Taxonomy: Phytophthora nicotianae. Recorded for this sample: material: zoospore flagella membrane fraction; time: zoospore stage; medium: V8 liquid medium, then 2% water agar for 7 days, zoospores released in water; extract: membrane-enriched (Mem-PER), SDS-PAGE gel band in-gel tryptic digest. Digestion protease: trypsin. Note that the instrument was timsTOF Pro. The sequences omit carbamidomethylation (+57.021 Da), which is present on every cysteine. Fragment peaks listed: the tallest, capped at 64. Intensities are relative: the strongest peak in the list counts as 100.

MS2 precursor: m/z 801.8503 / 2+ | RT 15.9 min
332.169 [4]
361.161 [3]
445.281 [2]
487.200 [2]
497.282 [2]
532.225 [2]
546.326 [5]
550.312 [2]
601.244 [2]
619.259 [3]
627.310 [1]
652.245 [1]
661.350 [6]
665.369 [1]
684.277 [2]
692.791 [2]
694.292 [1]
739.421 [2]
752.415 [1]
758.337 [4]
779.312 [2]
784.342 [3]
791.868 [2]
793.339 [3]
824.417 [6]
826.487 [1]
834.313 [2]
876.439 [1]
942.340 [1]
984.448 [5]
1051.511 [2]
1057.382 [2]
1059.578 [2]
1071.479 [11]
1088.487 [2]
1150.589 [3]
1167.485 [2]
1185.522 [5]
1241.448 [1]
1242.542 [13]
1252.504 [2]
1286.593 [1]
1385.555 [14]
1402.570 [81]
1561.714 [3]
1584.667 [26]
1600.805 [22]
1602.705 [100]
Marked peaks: 445.281 y4 | 546.326 y5 +T | 661.350 y6 +D | 824.417 y7 +Y | 984.448 y8 +C | 1071.479 y9 +S | 1185.522 y10 +N | 1242.542 y11 +G | 1402.570 y12 +C | 758.337 y13^2 +L | 361.161 b3 +SLC | 532.225 b5 +GN | 619.259 b6 +S | 942.340 b8 +CY | 1057.382 b9 +D | 1385.555 b12 +TLN | 692.791 y12-H2O^2 | 601.244 b6-H2O | 793.339 precursor-NH3^2
Proposed peptide: SLCGNSCYDTLNAK (0.99)
Elemental formula: C64H103N19O25S2 | Share of listed intensity explained: 47% | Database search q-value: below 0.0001 | Measured neutral mass: 1601.686 Da | Residues the ladder does not order: L11-N12, A13-K14